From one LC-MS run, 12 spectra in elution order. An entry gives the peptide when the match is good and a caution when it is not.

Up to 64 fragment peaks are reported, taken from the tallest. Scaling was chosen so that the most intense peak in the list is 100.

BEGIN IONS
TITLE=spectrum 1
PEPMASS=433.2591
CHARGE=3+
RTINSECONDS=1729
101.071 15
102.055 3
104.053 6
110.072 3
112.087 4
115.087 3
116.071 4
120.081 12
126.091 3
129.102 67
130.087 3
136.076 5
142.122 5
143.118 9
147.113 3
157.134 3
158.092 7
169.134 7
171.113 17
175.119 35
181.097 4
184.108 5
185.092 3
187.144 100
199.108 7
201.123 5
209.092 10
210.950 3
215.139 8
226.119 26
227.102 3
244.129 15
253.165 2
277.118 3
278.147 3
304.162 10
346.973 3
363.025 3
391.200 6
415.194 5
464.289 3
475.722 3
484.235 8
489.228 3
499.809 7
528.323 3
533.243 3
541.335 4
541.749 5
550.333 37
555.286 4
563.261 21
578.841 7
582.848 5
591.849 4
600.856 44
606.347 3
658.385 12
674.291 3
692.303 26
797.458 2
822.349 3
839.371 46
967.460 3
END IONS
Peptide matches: {"PTTALRPTTALR": 0.99}
Calculated monoisotopic mass: 1296.7514 Da | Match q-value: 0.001
Peak labels: 175.119 y1, 658.385 y6, 464.289 y8²⁺, 499.809 y9²⁺, 550.333 y10²⁺, 600.856 y11²⁺, 199.108 b2, 158.092 y1-NH3, 797.458 y7-NH3, 591.849 y11-H2O²⁺, 181.097 b2-H2O, 171.113 a2, 112.087 imm R-NH3

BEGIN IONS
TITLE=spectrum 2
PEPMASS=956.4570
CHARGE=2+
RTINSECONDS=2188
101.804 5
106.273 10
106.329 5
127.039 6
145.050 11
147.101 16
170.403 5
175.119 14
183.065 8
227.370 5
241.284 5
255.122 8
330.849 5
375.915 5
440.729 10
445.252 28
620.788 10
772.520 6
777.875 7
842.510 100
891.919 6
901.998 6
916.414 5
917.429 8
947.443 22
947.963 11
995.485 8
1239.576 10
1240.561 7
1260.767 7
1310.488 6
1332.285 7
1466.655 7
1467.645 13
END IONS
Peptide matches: {"EVESARPPEPC(cam)VDAAQR at M+1": 0.90}
Calculated monoisotopic mass: 1909.8952 Da | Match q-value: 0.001
Peak labels: 175.119 y1, 445.252 y4, 1239.576 y11, 995.485 b9, 1466.655 b13, 947.443 parent-NH3²⁺

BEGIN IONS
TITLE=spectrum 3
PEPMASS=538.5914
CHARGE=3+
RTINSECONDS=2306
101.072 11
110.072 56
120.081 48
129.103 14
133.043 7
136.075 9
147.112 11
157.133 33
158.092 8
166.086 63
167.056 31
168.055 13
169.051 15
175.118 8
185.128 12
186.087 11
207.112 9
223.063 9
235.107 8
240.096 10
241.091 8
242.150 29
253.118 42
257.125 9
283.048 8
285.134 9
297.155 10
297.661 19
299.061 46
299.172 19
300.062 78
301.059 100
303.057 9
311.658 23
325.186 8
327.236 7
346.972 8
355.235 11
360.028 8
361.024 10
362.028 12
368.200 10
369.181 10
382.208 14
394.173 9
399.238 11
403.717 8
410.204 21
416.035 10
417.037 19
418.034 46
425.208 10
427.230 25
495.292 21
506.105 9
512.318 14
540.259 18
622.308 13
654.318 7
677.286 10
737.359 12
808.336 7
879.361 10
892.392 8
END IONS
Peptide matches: {"HFVTHLAMGPESC(cam)K": 0.85, "none of these": 0.15}
Calculated monoisotopic mass: 1612.7490 Da | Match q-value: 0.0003
Peak labels: 147.112 y1, 394.173 y3, 677.286 y6, 808.336 y7, 879.361 y8, 285.134 b2, 622.308 b5, 311.658 b5²⁺, 368.200 b6²⁺, 403.717 b7²⁺, 654.318 b12²⁺, 129.103 y1-H2O, 110.072 imm H, 120.081 imm F, 133.043 imm C(cam)

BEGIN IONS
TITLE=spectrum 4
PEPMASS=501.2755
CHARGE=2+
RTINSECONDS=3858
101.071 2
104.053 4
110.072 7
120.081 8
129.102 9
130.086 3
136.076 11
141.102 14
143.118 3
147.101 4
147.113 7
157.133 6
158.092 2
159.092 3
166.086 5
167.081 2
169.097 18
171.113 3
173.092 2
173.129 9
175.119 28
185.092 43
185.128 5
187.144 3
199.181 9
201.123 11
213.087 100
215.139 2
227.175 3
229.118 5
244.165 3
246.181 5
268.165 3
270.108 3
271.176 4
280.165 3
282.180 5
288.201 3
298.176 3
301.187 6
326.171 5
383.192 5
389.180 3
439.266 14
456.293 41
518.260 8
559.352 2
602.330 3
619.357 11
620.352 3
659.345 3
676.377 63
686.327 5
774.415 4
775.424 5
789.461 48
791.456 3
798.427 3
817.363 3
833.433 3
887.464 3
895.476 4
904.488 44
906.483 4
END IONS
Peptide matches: {"PDIGYPAIR": 0.99}
Calculated monoisotopic mass: 1000.5342 Da | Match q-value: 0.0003
Peak labels: 175.119 y1, 288.201 y2, 456.293 y4, 619.357 y5, 676.377 y6, 789.461 y7, 904.488 y8, 213.087 b2, 326.171 b3, 383.192 b4, 158.092 y1-NH3, 271.176 y2-NH3, 439.266 y4-NH3, 602.330 y5-NH3, 659.345 y6-NH3, 887.464 y8-NH3, 185.092 a2, 298.176 a3, 141.102 internal PA-CO, 143.118 internal IG-CO, 157.133 internal AI-CO, 169.097 internal PA, 171.113 internal IG, 185.128 internal AI, 201.123 internal DI-CO, 229.118 internal DI, 282.180 internal PAI, 389.180 internal GYPA, 136.076 imm Y

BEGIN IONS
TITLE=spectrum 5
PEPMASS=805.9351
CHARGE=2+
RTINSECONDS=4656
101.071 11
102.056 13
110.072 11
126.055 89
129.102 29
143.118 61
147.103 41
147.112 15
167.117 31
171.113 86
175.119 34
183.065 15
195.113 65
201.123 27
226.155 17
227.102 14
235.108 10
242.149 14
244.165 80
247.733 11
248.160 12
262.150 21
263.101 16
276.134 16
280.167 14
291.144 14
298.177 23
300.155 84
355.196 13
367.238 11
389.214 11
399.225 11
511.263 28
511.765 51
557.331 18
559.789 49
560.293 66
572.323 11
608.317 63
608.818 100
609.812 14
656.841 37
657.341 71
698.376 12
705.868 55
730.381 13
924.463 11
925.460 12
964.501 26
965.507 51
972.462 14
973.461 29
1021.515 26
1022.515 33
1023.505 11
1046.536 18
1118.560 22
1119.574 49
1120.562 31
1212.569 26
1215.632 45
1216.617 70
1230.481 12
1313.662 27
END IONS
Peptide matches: {"SLPPPPPPEPVEEPK at M+1": 0.90}
Calculated monoisotopic mass: 1608.8399 Da | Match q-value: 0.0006
Peak labels: 147.112 y1, 244.165 y2, 698.376 y6, 924.463 y8, 1021.515 y9, 511.263 y9²⁺, 1118.560 y10, 559.789 y10²⁺, 1215.632 y11, 608.317 y11²⁺, 656.841 y12²⁺, 201.123 b2, 298.177 b3, 129.102 y1-H2O, 226.155 y2-H2O, 355.196 y3-H2O, 280.167 b3-H2O, 102.056 imm E, 511.765 y9²⁺ M+1, 560.293 y10²⁺ M+1, 608.818 y11²⁺ M+1, 657.341 y12²⁺ M+1, 925.460 y8 M+1, 1022.515 y9 M+1

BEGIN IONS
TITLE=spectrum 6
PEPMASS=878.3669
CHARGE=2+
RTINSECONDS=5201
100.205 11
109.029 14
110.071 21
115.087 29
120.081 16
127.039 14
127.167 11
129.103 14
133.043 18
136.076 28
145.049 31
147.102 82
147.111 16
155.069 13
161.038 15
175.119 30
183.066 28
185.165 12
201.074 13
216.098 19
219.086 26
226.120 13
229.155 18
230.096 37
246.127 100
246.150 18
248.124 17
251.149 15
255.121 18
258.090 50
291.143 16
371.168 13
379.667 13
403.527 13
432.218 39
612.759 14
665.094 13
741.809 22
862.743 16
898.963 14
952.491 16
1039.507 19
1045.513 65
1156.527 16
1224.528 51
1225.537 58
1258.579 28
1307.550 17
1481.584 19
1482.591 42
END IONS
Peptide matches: {"C(cam)IPC(cam)PSGYWSDEGAR at M+1": 0.50, "none of these": 0.50}
Peak labels: 175.119 y1, 246.150 y2, 432.218 y4, 1224.528 y11, 612.759 y11²⁺, 1481.584 y13, 371.168 b3, 133.043 a1, 246.127 a2, 136.076 imm Y, 1225.537 y11 M+1, 1482.591 y13 M+1

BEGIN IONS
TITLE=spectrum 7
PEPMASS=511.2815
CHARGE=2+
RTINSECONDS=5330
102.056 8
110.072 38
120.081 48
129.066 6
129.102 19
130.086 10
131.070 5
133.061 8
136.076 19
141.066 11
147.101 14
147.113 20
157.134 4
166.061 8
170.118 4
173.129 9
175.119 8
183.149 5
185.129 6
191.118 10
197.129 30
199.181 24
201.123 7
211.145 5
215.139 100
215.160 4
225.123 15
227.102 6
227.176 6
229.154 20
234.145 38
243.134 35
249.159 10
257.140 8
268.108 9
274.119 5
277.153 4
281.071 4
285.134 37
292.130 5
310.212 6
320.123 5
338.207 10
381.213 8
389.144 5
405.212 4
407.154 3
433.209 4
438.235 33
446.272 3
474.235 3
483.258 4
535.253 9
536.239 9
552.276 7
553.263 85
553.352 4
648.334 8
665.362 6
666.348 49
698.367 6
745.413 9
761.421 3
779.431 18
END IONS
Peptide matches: {"ELLLN(deam)GFSK": 0.99}
Calculated monoisotopic mass: 1020.5492 Da | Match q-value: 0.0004
Peak labels: 147.113 y1, 234.145 y2, 381.213 y3, 438.235 y4, 553.263 y5, 666.348 y6, 779.431 y7, 243.134 b2, 129.102 y1-H2O, 130.086 y1-NH3, 535.253 y5-H2O, 536.239 y5-NH3, 648.334 y6-H2O, 761.421 y7-H2O, 225.123 b2-H2O, 338.207 b3-H2O, 102.056 a1, 215.139 a2, 199.181 internal LL-CO, 227.176 internal LL, 274.119 internal GFS-H2O, 292.130 internal GFS, 320.123 internal N(deam)GF, 407.154 internal N(deam)GFS, 433.209 internal LN(deam)GF, 120.081 imm F

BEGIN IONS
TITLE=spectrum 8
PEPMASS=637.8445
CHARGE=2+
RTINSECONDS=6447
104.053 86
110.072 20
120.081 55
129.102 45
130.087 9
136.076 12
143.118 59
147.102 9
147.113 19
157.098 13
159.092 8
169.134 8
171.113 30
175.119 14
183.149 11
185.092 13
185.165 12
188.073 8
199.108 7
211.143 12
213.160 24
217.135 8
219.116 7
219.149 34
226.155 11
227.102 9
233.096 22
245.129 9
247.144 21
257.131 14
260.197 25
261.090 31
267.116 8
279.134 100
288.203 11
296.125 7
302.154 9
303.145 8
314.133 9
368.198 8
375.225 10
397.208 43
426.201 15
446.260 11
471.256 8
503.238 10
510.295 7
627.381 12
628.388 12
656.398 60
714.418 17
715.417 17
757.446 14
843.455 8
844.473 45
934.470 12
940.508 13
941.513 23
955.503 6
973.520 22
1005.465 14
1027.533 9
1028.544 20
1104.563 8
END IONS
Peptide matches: {"VFSPESPLELR at M+1": 0.95}
Calculated monoisotopic mass: 1272.6714 Da | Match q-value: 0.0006
Peak labels: 175.119 y1, 288.203 y2, 627.381 y5, 714.418 y6, 843.455 y7, 940.508 y8, 1027.533 y9, 247.144 b2, 219.149 a2, 120.081 imm F, 628.388 y5 M+1, 715.417 y6 M+1, 941.513 y8 M+1, 1028.544 y9 M+1

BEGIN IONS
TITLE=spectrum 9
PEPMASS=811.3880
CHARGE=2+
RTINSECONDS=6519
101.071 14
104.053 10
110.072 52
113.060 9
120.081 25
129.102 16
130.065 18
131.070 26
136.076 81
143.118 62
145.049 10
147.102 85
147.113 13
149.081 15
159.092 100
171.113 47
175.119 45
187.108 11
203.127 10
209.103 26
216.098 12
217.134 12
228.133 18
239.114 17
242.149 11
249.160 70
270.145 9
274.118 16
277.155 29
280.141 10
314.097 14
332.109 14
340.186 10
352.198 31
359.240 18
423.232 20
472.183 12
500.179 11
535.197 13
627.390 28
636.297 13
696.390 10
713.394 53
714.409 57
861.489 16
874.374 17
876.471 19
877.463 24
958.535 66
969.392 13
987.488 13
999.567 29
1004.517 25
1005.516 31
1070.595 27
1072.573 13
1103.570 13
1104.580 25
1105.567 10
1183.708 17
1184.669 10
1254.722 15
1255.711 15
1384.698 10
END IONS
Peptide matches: {"EDSWVQYPAADLAR at M+1": 0.99}
Calculated monoisotopic mass: 1619.7580 Da | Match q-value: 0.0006
Peak labels: 175.119 y1, 359.240 y3, 713.394 y7, 1004.517 y9, 332.109 b3, 987.488 y9-NH3, 314.097 b3-H2O, 500.179 b4-H2O, 101.071 imm Q, 136.076 imm Y, 159.092 imm W, 1005.516 y9 M+1

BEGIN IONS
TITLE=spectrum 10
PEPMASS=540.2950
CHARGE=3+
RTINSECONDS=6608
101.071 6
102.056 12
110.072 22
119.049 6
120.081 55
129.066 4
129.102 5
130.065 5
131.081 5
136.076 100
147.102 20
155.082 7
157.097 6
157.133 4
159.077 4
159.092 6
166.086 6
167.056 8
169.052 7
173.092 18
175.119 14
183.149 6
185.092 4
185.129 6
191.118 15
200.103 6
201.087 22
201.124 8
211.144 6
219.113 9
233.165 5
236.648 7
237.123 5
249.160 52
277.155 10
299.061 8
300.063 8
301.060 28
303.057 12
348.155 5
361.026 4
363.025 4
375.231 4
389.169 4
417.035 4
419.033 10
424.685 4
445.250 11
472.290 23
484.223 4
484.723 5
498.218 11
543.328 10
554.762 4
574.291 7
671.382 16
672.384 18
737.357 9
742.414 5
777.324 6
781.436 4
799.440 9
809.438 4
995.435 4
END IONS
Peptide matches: {"AEFVSALTGAGAAPLSR at M+1": 0.99}
Calculated monoisotopic mass: 1616.8522 Da | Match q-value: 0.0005
Peak labels: 175.119 y1, 375.231 y3, 472.290 y4, 236.648 y4²⁺, 543.328 y5, 671.382 y7, 742.414 y8, 799.440 y9, 201.087 b2, 348.155 b3, 781.436 y9-H2O, 173.092 a2, 809.438 parent²⁺, 200.103 internal AGA, 102.056 imm E, 120.081 imm F, 672.384 y7 M+1

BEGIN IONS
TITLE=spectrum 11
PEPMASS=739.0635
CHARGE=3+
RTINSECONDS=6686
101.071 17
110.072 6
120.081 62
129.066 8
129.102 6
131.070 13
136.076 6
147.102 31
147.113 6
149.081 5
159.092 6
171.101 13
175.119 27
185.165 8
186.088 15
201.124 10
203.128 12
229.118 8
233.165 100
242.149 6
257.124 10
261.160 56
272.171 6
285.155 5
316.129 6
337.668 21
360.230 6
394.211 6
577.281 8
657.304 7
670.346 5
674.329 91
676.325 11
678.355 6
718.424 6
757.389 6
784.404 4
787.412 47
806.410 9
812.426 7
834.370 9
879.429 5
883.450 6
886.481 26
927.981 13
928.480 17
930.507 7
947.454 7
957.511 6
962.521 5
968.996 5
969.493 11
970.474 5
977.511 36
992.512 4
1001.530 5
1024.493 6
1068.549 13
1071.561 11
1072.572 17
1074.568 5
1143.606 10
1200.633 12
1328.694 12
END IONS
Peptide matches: {"FIVTTRPDAAAGQVLPC(cam)LER at M+1": 0.99}
Calculated monoisotopic mass: 2213.1627 Da | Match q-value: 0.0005
Peak labels: 175.119 y1, 577.281 y4, 674.329 y5, 337.668 y5²⁺, 787.412 y6, 394.211 y6²⁺, 886.481 y7, 1071.561 y9, 927.981 y17²⁺, 977.511 y18²⁺, 261.160 b2, 360.230 b3, 718.424 b6, 930.507 b8, 1072.572 b10, 1143.606 b11, 1200.633 b12, 1328.694 b13, 657.304 y5-NH3, 968.996 y18-NH3²⁺, 233.165 a2, 129.066 internal AG, 186.088 internal GQ, 201.124 internal VT, 257.124 internal AGQ, 285.155 internal GQV, 101.071 imm Q, 120.081 imm F, 928.480 y17²⁺ M+1, 969.493 y18-NH3²⁺ M+1

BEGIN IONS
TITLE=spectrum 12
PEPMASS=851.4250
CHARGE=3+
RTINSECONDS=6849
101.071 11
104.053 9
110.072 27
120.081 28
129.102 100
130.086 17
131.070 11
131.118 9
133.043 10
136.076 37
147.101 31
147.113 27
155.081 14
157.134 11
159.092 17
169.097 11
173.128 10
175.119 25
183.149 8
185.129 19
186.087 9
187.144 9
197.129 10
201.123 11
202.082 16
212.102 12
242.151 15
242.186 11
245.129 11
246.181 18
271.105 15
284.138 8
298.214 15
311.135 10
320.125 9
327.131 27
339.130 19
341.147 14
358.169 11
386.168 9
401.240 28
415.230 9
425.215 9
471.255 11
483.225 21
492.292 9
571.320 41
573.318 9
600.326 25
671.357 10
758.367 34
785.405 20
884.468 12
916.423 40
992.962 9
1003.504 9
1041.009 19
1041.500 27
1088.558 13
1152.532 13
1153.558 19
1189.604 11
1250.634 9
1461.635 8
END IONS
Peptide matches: {"IKNDPWGAAEYFAEADRLEEVK at M+1": 0.60, "none of these": 0.40}
Peak labels: 147.113 y1, 246.181 y2, 1088.558 y9, 1041.009 y18²⁺, 242.186 b2, 471.255 b4, 129.102 y1-H2O, 130.086 y1-NH3, 600.326 y5-NH3, 327.131 internal NDP, 358.169 internal KND, 120.081 imm F, 136.076 imm Y, 159.092 imm W

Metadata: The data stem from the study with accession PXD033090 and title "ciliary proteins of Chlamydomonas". Sampled organism(s): Chlamydomonas reinhardtii. The sample: strain: 21gr (CC-1690, mt+); genotype: wild type; material: cilia. Proteolytic enzyme: trypsin. How were the spectra acquired? On Q Exactive HF, using HCD.